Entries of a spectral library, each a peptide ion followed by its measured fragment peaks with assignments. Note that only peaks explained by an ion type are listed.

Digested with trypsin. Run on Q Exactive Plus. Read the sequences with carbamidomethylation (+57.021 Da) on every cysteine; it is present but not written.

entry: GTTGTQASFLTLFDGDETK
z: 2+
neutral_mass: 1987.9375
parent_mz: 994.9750
ms2:
  159.076: 8  # b2
  242.112: 27  # b3-H2O
  248.158: 16  # y2
  299.133: 7  # b4-H2O
  358.171: 7  # int. GTQA
  377.202: 6  # y3
  400.180: 22  # b5-H2O
  528.237: 26  # b6-H2O
  546.243: 6  # b6
  549.248: 67  # y5
  599.274: 25  # b7-H2O
  617.286: 9  # b7
  664.275: 36  # y6
  686.312: 8  # b8-H2O
  811.342: 64  # y7
  833.377: 7  # b9-H2O
  924.426: 48  # y8
  986.464: 7  # precursor-NH3 2+
  1025.475: 94  # y9
  1138.557: 55  # y10
  1285.634: 47  # y11
  1372.665: 100  # y12
  1425.678: 9  # y13-H2O
  1443.691: 68  # y13
  1554.728: 11  # y14-NH3
  1571.752: 20  # y14
Estimated confidence: very strong, 99%

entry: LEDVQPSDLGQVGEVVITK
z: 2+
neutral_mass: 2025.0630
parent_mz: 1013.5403
ms2:
  147.112: 4  # y1
  187.107: 12  # int. DV-CO
  215.102: 9  # int. DV
  215.138: 8  # a2
  226.118: 2  # int. QP
  228.134: 6  # int. VQ
  243.133: 14  # b2
  245.077: 5  # int. ED
  248.160: 9  # y2
  343.160: 10  # int. DVQ
  344.146: 2  # int. EDV
  358.160: 49  # b3
  361.242: 9  # y3
  413.203: 2  # int. PSDL
  429.234: 25  # a4
  457.229: 22  # b4
  460.313: 8  # y4
  472.204: 8  # int. EDVQ
  557.294: 4  # a5
  559.381: 2  # y5
  567.277: 6  # b5-H2O
  568.267: 4  # b5-NH3
  585.287: 16  # b5
  721.403: 9  # y14 2+
  721.899: 10  # y14 2+ iso1
  745.444: 14  # y7
  776.418: 10  # y15-H2O 2+
  844.516: 9  # y8
  1142.684: 7  # y11
  1257.699: 4  # y12
  1344.745: 7  # y13
  1424.776: 4  # y14-NH3
  1441.789: 100  # y14
  1552.815: 10  # y15-NH3
  1569.859: 4  # y15
Estimated confidence: very strong, 99%

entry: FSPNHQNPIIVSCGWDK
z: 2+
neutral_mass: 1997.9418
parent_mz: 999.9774
ms2:
  147.112: 7  # y1
  262.137: 23  # y2
  448.219: 8  # y3
  583.264: 27  # b5
  591.264: 10  # int. PNHQN
  665.267: 10  # y5
  711.320: 29  # b6
  752.301: 100  # y6
  777.379: 11  # y13 2+
  777.877: 12  # y13 2+ iso1
  825.361: 34  # b7
  851.365: 54  # y7
  874.413: 27  # y15-NH3 2+
  882.925: 68  # y15 2+
  883.429: 87  # y15 2+ iso1
  964.455: 28  # y8
  990.970: 12  # precursor-H2O 2+
  991.461: 68  # precursor-NH3 2+
  1035.504: 12  # b9
  1148.590: 13  # b10
  1174.594: 70  # y10
  1230.631: 10  # b11-NH3
  1247.647: 35  # b11
  1288.637: 38  # y11
  1416.693: 27  # y12
Estimated confidence: very strong, 99%

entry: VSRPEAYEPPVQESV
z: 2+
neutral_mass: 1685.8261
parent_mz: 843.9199
ms2:
  118.086: 5  # y1
  136.075: 1  # immonium Y
  159.112: 2  # a2
  199.071: 2  # int. ES-H2O
  205.118: 9  # y2
  217.082: 1  # int. ES
  227.102: 3  # int. PE
  230.113: 2  # int. QE-CO
  240.097: 2  # int. QE-H2O
  258.108: 9  # int. QE
  294.181: 5  # int. PPV
  298.139: 3  # int. PEA
  316.150: 4  # y3-H2O
  325.185: 5  # int. PVQ
  327.129: 2  # int. QES-H2O
  334.160: 3  # y3
  343.209: 7  # b3
  345.141: 4  # int. QES
  422.239: 16  # int. PPVQ
  444.208: 9  # y4-H2O
  454.229: 2  # int. PVQE
  462.218: 5  # y4
  466.727: 1  # b8 2+
  515.252: 9  # b9 2+
  551.282: 14  # int. PPVQE
  563.779: 7  # b10 2+
  569.304: 4  # b5
  613.313: 5  # b11 2+
  638.314: 5  # int. PPVQES
  640.339: 4  # b6
  658.340: 3  # y6
  677.340: 6  # b12 2+
  737.379: 3  # y7-H2O
  738.366: 3  # y7-NH3
  741.864: 13  # b13 2+
  755.392: 59  # y7
  775.405: 2  # a7
  785.379: 5  # b14 2+
  803.403: 12  # b7
  904.449: 11  # a8
  914.435: 2  # b8-H2O
  932.445: 100  # b8
  1029.496: 9  # b9
  1197.627: 11  # a11
  1225.618: 32  # b11
  1325.683: 2  # a12
  1353.679: 12  # b12
  1454.732: 1  # a13
  1482.718: 4  # b13
Estimated confidence: very strong, 99%